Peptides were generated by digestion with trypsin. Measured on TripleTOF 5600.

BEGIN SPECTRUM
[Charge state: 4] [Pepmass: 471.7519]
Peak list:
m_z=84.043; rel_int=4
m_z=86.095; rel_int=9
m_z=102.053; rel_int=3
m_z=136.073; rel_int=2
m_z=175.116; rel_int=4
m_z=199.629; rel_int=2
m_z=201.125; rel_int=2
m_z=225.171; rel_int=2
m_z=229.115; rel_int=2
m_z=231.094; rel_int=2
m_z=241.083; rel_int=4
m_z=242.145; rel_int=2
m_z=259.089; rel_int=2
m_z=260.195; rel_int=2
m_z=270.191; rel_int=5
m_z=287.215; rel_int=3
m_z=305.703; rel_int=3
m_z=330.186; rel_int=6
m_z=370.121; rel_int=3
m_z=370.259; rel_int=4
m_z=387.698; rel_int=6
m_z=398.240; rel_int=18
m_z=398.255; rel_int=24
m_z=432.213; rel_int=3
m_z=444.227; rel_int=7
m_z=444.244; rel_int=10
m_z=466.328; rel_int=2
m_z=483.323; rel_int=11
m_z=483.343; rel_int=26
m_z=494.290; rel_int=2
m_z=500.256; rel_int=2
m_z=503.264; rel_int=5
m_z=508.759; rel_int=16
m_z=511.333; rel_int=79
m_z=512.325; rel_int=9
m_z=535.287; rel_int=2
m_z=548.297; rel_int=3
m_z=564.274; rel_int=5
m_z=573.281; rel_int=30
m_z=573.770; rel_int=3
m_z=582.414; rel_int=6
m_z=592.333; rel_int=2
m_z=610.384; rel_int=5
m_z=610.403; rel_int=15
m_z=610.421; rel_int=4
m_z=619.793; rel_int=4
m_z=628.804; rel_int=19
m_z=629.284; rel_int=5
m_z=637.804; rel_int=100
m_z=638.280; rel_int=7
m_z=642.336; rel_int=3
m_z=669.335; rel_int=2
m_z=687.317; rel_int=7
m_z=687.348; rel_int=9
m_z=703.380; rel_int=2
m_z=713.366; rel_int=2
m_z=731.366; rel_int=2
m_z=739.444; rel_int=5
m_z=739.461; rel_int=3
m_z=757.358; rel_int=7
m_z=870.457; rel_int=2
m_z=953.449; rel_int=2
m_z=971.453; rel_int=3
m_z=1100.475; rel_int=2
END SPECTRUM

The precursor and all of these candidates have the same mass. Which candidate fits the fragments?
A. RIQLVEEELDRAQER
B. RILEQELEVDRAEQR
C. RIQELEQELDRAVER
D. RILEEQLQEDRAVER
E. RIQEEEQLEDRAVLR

Answer: A
Series b and y, matched ions: 17 for A, 7 for B, 4 for C, 3 for D and 4 for E.

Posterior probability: 99%
Matched peaks: {"84.043": "imm E-H2O", "86.095": "imm L/I", "175.116": "y1", "199.629": "b3^2+", "270.191": "b2", "305.703": "b5^2+", "330.186": "y5^2+", "370.259": "a3", "387.698": "y6^2+", "398.255": "b3", "432.213": "y3", "444.244": "y7^2+", "483.343": "a4", "500.256": "y8-NH3^2+", "503.264": "y4", "508.759": "y8^2+", "511.333": "b4", "564.274": "y9-H2O^2+", "573.281": "y9^2+", "610.403": "b5", "628.804": "y10-H2O^2+", "629.284": "y10-NH3^2+", "637.804": "y10^2+", "642.336": "y5-NH3", "687.348": "y11^2+", "739.444": "b6", "757.358": "y6-NH3", "870.457": "y7-NH3"}